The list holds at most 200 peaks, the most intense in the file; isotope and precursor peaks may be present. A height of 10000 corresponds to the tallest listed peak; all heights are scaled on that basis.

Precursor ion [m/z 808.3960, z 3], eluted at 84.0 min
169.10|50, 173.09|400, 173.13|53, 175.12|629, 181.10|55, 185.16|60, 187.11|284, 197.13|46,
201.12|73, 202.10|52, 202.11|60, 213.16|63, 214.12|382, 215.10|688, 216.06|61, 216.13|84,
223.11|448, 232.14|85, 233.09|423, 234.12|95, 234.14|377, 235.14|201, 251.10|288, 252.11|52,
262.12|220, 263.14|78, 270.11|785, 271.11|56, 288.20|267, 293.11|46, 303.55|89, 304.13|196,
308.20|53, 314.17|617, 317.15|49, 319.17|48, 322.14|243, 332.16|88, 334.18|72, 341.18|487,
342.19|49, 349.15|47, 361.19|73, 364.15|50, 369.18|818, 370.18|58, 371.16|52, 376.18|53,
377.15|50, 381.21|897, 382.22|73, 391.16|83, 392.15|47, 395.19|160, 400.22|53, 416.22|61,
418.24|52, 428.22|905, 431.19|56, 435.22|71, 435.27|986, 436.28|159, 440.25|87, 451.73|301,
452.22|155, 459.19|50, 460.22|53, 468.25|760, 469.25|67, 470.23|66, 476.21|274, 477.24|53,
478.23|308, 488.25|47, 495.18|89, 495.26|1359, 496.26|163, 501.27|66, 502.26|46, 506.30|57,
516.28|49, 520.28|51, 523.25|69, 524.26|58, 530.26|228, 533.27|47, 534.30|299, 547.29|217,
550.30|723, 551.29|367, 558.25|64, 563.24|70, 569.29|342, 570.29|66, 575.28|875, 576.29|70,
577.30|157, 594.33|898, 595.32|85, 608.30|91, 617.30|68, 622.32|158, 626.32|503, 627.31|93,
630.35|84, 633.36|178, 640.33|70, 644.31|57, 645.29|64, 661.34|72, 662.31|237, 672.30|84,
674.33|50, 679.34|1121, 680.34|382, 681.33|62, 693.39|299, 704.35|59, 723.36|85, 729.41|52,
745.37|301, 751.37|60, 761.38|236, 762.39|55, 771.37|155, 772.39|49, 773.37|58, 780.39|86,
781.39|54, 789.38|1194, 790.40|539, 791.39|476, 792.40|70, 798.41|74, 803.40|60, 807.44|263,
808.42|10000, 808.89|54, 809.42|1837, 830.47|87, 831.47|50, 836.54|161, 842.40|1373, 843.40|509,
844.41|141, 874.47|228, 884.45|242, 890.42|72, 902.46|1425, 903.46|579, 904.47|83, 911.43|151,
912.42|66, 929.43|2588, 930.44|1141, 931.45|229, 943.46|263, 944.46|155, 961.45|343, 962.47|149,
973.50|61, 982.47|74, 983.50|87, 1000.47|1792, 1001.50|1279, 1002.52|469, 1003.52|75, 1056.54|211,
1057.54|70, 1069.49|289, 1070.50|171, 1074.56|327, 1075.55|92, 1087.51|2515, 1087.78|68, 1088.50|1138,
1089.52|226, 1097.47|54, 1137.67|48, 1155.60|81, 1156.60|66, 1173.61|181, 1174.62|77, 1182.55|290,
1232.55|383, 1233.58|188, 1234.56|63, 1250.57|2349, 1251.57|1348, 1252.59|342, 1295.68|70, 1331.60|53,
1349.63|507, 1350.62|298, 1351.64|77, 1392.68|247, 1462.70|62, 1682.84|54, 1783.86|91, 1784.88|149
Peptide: ATPGDVVTGYLVYSASYEDFIR (99%)
Elemental formula: C111H163N25O36; Backbone bonds with an ion: 15 of 21; Organism: Homo sapiens; Precursor neutral mass: 2422.166 Da; Order not shown by the fragments: A1-T2, P3-V7, T8-G9
Peak labels: b2 173.09; int(VT-CO) 173.13; y1 175.12; int(LV-CO) 185.16; int(DV-CO) 187.11; int(VT) 201.12; int(LV) 213.16; int(DV) 215.10; int(YS-CO) 223.11; int(YS-H2O) 233.09; int(VY-CO) 235.14; int(YS) 251.10; int(YS) M+1 252.11; int(VY) 263.14; int(PGD) 270.11; int(PGD) M+1 271.11; y2 288.20; int(YE) 293.11; int(TGY-H2O) 304.13; int(DVV) 314.17; int(TGY) 322.14; int(GYL) 334.18; int(PGDV) 369.18; int(PGDV) M+1 370.18; int(TPGD) 371.16; y3-NH3 418.24; int(TGYL) 435.22; y3 435.27; y3 M+1 436.28; int(PGDVV) 468.25; int(PGDVV) M+1 469.25; int(SYED) 495.18; b6-H2O 523.25; y4-NH3 533.27; y4 550.30; int(PGDVVT) 569.29; b7-H2O 622.32; b7 640.33; y5-NH3 662.31; y5 679.34; b8-H2O 723.36; b9-H2O 780.39; b9-H2O M+1 781.39; b9 798.41; y6 842.40; y6 M+1 843.40; y6 M+2 844.41; y7-H2O 911.43; y7 929.43; y7 M+1 930.44; b10-H2O 943.46; b10-H2O M+1 944.46; b10 961.45; y8-H2O 982.47; y8 1000.47; b11-H2O 1056.54; b11-H2O M+1 1057.54; y9-H2O 1069.49; b11 1074.56; y9 1087.51; y9 M+1 1088.50; b12-H2O 1155.60; b12-H2O M+1 1156.60; b12 1173.61; y10-H2O 1232.55; y10 1250.57; y10 M+1 1251.57; y11 1349.63; y15 1783.86; y15 M+1 1784.88

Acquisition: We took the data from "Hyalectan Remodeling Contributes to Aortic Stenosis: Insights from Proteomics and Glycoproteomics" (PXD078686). The sample was prepared from Homo sapiens. The sample: material: aortic valve leaflet; extract: 4 M guanidine hydrochloride extract (core matrisome), deglycosylated. Digest: trypsin. MS/MS on Q Exactive HF, fragmentation by HCD.